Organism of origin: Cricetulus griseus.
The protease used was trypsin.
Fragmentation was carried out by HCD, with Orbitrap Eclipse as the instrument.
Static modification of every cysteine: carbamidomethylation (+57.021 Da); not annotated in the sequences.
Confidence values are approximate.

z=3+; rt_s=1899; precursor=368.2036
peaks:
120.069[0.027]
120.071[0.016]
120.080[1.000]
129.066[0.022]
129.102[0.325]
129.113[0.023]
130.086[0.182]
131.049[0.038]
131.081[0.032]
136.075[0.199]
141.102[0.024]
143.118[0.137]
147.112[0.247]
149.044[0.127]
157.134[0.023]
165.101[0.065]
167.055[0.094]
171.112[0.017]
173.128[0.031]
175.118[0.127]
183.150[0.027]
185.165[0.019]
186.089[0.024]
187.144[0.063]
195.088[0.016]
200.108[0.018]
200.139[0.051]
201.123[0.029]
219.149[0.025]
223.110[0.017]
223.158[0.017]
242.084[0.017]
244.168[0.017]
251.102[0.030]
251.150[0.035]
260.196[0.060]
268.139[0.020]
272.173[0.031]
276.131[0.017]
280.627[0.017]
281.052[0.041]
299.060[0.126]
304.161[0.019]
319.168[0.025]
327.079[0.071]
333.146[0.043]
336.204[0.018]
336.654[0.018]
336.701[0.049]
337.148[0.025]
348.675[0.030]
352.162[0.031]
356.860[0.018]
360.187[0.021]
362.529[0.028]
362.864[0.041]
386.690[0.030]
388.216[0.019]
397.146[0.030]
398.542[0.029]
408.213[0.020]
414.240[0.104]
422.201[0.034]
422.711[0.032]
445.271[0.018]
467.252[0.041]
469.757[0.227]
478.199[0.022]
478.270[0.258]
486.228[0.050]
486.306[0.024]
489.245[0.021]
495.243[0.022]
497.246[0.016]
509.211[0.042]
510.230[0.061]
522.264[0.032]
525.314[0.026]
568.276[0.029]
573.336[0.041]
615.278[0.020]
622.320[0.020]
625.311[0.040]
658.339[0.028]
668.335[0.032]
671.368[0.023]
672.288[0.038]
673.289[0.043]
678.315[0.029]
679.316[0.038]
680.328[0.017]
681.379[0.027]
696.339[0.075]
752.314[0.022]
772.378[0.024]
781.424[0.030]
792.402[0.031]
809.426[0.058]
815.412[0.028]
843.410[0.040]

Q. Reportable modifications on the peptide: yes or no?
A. No, nothing to report.

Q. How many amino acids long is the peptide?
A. The peptide has 9 residues.

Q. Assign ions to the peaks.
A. 147.112 = y1, 260.196 = y2, 445.271 = y4, 671.368 = y6, 414.240 = y7++, 478.270 = y8++, 276.131 = b2, 658.339 = b5, 772.378 = b6, 386.690 = b6++, 843.410 = b7, 422.201 = b7++, 129.102 = y1-H2O, 130.086 = y1-NH3, 469.757 = y8-NH3++, 815.412 = a7, 362.529 = p-NH3+++, 186.089 = int(NA), 497.246 = int(RPEN), 120.080 = imm F, 129.113 = imm R

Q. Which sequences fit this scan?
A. FQRPENALK [near certain]

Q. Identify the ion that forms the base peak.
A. The peak at m/z 120.080 is assigned to imm F, which represents the immonium ion of phenylalanine.

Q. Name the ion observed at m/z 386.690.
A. The signal at m/z 386.690 is annotated b6++: the first 6 residues (FQRPEN), charge 2+.

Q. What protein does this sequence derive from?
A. Eukaryotic translation initiation factor 3 subunit A (Eif3a, A0A8C2LEX6), residues 5 to 13.